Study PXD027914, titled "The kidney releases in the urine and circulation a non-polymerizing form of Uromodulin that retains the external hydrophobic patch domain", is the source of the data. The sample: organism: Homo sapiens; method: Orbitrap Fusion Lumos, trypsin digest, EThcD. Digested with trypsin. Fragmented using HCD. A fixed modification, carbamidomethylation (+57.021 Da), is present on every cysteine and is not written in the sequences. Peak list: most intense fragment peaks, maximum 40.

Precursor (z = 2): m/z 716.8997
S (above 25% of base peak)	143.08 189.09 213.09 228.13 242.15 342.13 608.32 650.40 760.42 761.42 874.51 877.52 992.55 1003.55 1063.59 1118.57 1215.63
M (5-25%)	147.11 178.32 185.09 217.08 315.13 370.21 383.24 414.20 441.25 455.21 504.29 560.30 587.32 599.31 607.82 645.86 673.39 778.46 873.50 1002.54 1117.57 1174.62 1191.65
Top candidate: (+43.01)-VVQADVQPGLHVK
Confidence in the match: good
Modifications: carbamylation on the N-terminus; Chemical formula: C63H105N19O19; Share of listed intensity explained: 52%; Backbone bonds with an ion: 9 of 12; Neutral mass: 1431.785 Da
Annotation: 147.11 -> y1, 383.24 -> y3, 650.40 -> y6, 778.46 -> y7, 877.52 -> y8, 992.55 -> y9, 1063.59 -> y10, 1191.65 -> y11, 645.86 -> y12++, 143.08 -> b1, 242.15 -> b2, 370.21 -> b3, 441.25 -> b4, 761.42 -> y7-NH3, 1174.62 -> y11-NH3, 587.32 -> y11-H2O++, 228.13 -> int VQ, 315.13 -> int QAD, 414.20 -> int VQAD, 504.29 -> int PGLHV